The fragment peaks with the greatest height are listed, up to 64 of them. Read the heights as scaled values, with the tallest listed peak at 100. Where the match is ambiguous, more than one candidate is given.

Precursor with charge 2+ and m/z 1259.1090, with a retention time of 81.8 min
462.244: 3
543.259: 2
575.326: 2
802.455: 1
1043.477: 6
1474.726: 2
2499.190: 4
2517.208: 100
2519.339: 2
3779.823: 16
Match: GIGWEASEGGVPMTQSQNLITWR
ID confidence: about even, 60%
Could also be: nothing close
Peak annotations:
y3 462.244
b5 543.259
y4 575.326
y6 802.455
b11 1043.477
y12 1474.726
p 2517.208

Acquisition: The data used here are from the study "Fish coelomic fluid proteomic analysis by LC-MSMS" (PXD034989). Proteins were proteolysed with trypsin. Mass spectrometer: timsTOF Pro.